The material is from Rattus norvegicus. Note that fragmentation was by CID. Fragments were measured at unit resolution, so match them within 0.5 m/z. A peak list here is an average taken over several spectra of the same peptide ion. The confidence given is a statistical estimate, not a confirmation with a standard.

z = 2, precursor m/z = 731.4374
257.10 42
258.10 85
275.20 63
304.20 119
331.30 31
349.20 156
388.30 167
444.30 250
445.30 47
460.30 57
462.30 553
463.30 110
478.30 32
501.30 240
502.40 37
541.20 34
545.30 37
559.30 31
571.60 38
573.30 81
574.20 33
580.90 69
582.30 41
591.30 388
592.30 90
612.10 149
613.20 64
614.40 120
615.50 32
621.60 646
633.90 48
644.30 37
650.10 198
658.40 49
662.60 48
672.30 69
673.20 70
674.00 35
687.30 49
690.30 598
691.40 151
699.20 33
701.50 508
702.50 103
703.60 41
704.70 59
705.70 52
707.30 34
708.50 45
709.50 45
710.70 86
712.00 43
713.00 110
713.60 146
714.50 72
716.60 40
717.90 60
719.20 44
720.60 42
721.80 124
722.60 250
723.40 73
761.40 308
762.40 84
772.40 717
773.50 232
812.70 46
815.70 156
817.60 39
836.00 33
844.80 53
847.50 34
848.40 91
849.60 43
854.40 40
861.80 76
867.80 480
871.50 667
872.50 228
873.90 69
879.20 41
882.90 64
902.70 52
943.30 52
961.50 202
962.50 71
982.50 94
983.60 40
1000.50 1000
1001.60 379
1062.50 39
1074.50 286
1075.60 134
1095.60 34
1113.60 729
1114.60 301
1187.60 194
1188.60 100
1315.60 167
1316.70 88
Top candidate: YGKLEVASLLLQK
Reliability: 99%
Other possibilities: n/a
Elemental formula: C68H116N16O19
Matched intensity: 76%
Protein: Ankyrin-3 (Ank3, O70511)
Location: 583-595
Species: Rattus norvegicus
Order not fixed by the main ion series: none
Explained peaks: 257.10 y2-H2O; 258.10 y2-NH3; 275.20 y2; 349.20 b3; 388.30 y3; 444.30 b4-H2O; 462.30 b4; 463.30 b4 isotope; 501.30 y4; 502.40 y4 isotope; 573.30 b5-H2O; 591.30 b5; 592.30 b5 isotope; 614.40 y5; 615.50 y5 isotope; 621.60 y11²⁺; 650.10 y12²⁺; 672.30 b6-H2O; 690.30 b6; 691.40 b6 isotope; 701.50 y6; 702.50 y6 isotope; 722.60 prec-H2O²⁺; 761.40 b7; 762.40 b7 isotope; 772.40 y7; 773.50 y7 isotope; 848.40 b8; 849.60 b8 isotope; 854.40 y8-NH3; 871.50 y8; 872.50 y8 isotope; 961.50 b9; 962.50 b9 isotope; 982.50 y9-H2O; 1000.50 y9; 1001.60 y9 isotope; 1074.50 b10; 1075.60 b10 isotope; 1095.60 y10-H2O; 1113.60 y10; 1114.60 y10 isotope; 1187.60 b11; 1188.60 b11 isotope; 1315.60 b12; 1316.70 b12 isotope